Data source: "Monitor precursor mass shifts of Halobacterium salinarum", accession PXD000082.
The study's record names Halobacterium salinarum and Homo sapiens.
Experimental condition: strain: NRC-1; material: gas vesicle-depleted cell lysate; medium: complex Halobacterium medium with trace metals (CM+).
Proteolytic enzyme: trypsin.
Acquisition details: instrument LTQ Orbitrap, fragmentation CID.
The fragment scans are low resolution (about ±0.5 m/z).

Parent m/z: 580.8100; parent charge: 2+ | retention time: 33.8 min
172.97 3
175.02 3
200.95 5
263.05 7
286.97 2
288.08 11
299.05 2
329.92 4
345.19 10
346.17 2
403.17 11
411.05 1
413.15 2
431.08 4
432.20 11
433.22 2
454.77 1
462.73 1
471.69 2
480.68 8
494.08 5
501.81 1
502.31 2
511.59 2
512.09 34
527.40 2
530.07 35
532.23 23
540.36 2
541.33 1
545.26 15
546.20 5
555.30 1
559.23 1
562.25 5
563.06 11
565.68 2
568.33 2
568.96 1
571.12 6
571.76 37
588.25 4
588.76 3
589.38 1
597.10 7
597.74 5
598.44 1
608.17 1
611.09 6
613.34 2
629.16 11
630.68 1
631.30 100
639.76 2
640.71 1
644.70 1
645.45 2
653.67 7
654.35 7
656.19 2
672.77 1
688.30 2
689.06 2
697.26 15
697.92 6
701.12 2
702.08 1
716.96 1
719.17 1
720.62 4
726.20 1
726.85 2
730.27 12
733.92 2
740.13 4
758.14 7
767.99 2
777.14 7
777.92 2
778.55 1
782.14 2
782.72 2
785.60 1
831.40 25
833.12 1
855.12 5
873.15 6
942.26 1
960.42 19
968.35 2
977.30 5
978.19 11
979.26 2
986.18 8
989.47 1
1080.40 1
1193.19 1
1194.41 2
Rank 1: SLETVVEDIR (confidence 99%)
Elemental formula: C49H85N13O19 | Matched intensity: 60% | Cleavages seen: 8 of 9 | From protein: A-type ATP synthase subunit E (atpE, Q9HNE0) | Precursor neutral mass: 1159.605 Da | Stretches of unproven order: S1-L2
Annotated peaks: 172.97 -> a2 | 175.02 -> y1 | 200.95 -> b2 | 288.08 -> y2 | 329.92 -> b3 | 403.17 -> y3 | 413.15 -> b4-H2O | 431.08 -> b4 | 480.68 -> y8²⁺ | 512.09 -> b5-H2O | 530.07 -> b5 | 532.23 -> y4 | 571.76 -> p-H2O²⁺ | 611.09 -> b6-H2O | 613.34 -> y5-H2O | 629.16 -> b6 | 631.30 -> y5 | 730.27 -> y6 | 740.13 -> b7-H2O | 758.14 -> b7 | 831.40 -> y7 | 873.15 -> b8 | 960.42 -> y8 | 968.35 -> b9-H2O